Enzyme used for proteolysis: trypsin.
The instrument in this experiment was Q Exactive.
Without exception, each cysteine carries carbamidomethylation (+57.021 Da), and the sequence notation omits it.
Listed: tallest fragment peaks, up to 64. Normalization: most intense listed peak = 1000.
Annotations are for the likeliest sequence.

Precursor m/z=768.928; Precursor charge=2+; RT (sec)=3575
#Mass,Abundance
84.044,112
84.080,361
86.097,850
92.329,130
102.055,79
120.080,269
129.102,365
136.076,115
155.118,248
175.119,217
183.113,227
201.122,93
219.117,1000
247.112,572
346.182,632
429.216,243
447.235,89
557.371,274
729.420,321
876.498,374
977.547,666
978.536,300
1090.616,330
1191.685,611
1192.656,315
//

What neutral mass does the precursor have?
Neutral mass: 1535.841 Da; formula: (m/z − 1.00728) × 2.

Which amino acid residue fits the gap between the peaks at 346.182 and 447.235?
The distance between the peaks is 101.053, which fits the residue mass of threonine (T), 101.048.

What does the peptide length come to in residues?
Residues: 14.

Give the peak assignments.
imm(L/I)	86.097
imm(F)	120.080
y1	175.119
b2-CH4SO	183.113
VT internal	201.122
a2	219.117
b2	247.112
b3	346.182
b4-H2O	429.216
b4	447.235
y5	557.371
y7	729.420
y8	876.498
y9	977.547
y10	1090.616
y11	1191.685

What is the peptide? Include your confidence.
M(ox)VVTLTFGDIVAVR
How sure: very strong, 99%

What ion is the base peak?
It is a2 at m/z 219.117: the first 2 residues (MV), charge 1+, minus CO.

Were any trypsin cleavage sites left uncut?
No missed cleavages.